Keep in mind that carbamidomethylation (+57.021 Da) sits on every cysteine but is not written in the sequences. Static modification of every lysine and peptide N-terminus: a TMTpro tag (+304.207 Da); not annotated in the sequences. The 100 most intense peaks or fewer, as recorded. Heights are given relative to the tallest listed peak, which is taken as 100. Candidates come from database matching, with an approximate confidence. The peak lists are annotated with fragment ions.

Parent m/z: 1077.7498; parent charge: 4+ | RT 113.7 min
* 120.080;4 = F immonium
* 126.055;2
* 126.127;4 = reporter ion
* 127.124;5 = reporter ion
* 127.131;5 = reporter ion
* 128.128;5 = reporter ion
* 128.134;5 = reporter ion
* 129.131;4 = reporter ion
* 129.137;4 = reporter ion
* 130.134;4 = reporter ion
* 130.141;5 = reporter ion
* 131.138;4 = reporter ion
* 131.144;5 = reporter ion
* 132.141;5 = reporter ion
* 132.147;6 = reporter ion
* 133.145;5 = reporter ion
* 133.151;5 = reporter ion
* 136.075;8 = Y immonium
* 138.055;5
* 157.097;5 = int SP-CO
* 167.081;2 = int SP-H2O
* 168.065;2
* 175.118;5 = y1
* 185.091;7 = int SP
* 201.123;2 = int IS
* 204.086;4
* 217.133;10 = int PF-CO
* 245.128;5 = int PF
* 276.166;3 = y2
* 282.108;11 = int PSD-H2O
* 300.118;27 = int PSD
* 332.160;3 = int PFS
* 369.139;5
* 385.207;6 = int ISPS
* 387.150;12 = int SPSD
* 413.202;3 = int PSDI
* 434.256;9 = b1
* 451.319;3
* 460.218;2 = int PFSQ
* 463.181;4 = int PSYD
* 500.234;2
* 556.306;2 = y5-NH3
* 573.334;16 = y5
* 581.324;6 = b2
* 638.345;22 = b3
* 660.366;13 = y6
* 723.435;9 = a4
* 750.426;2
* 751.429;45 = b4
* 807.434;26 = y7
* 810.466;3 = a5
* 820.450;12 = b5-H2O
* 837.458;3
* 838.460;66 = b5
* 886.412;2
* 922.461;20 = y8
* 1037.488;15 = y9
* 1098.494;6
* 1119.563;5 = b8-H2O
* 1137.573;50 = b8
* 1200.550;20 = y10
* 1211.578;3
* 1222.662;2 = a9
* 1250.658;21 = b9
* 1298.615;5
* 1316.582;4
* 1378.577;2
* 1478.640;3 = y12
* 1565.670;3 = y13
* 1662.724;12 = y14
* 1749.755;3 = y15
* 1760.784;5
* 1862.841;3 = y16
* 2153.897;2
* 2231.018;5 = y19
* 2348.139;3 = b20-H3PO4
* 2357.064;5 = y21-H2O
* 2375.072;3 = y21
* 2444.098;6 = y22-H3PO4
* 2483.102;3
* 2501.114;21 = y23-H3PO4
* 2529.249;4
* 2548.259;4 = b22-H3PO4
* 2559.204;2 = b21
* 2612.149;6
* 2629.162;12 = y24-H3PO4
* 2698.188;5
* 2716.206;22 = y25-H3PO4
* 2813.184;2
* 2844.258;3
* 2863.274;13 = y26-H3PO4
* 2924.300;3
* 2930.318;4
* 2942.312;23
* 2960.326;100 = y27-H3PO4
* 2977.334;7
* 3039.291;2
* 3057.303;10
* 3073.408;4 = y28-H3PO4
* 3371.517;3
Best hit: EFGISPSDIPFSQGS[Phospho]GSRPDLSPSYDYDDFSPSITR
Reliability: 50%
Not ruled out: EFGISPSDIPFSQGSGS[Phospho]RPDLSPSYDYDDFSPSITR (prob. 35%); EFGISPSDIPFS[Phospho]QGSGSRPDLSPSYDYDDFSPSITR (prob. 15%)
These differ only in where the modification sits.
Precursor neutral mass: 4306.970 Da

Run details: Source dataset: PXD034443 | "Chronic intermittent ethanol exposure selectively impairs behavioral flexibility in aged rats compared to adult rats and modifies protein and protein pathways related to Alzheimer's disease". The sample originates from Rattus norvegicus. Conditions of this sample: material: hippocampus; time: aged (70 weeks old at start); extract: phosphopeptide enrichment; tmt mix: ethanol gavage and water gavage rats; fraction: 11. The protein sample was treated with trypsin for digestion. Mass spectrometer: Q Exactive HF.